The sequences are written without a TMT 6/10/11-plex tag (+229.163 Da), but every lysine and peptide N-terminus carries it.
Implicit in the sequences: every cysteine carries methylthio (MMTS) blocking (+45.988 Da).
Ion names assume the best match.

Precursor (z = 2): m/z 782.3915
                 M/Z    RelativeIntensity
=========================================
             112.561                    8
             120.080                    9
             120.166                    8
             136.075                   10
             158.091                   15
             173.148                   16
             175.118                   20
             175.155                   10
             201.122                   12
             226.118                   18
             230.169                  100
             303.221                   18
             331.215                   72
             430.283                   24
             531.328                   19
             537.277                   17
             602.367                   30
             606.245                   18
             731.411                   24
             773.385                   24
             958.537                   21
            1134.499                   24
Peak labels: 175.12 y1 +R; 606.25 y5; 1134.50 y10; 331.22 b1 +T; 430.28 b2 +V; 531.33 b3 +T; 602.37 b4 +A; 731.41 b5 +E; 958.54 b7 +VQ; 158.09 y1-NH3; 303.22 a1; 773.39 precursor-H2O²⁺; 201.12 int VT; 226.12 int QP; 230.17 cleaved tag
Assignment: TVTAEVQPQCGR
Est. probability: 99%
Close rivals: none in contention
Modifications: only the fixed ones
Molecular formula: C61[13C]4H111N18[15N]O21S2
Calculated mass: 1562.7748 Da
Mass error: -4.1 ppm
Matched intensity: 85%
Bonds covered: 7 of 11
Observed mass: 1562.768 Da

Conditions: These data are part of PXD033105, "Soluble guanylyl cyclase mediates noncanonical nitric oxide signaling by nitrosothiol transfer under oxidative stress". Species listed for the study: Mus musculus and Rattus norvegicus. The peptides result from digestion with trypsin. Instrument = Q Exactive HF.